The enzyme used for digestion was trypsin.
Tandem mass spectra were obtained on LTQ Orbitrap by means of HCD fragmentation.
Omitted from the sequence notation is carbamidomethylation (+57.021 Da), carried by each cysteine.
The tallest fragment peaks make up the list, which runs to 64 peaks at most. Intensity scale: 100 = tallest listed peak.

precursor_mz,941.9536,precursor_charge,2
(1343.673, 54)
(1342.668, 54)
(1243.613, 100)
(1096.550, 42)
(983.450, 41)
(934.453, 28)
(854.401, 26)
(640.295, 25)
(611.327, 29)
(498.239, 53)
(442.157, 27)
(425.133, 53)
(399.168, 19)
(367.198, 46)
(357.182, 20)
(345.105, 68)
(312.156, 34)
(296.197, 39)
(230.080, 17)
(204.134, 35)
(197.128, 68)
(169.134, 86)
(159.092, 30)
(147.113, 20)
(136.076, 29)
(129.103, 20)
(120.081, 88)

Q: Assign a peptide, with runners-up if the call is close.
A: DNDPVVFLENEIMYGK
Certainty: 0.99
Alternatives: -

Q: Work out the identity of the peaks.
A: 120.081 (imm(F)), 129.103 (y1-H2O), 136.076 (imm(Y)), 147.113 (y1), 169.134 (internal-PV-CO), 197.128 (internal-PV), 204.134 (y2), 230.080 (b2), 296.197 (internal-PVV), 312.156 (internal-DPV), 345.105 (b3), 367.198 (y3), 425.133 (b4-NH3), 442.157 (b4), 498.239 (y4), 611.327 (y5), 640.295 (b6), 854.401 (y7), 983.450 (y8), 1096.550 (y9), 1243.613 (y10), 1342.668 (y11), 1343.673 (y11 13C)

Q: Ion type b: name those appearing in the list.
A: b2, b3, b4 and b6.

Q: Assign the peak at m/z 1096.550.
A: Ion: y9. m/z: 1096.550. Corresponds to the last 9 residues (LENEIMYGK), charge 1+.

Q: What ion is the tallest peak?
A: At m/z 1243.613 the ion is y10, which denotes the last 10 residues (FLENEIMYGK), charge 1+.

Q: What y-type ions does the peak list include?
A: y1, y2, y3, y4, y5, y7, y8, y9, y10 and y11.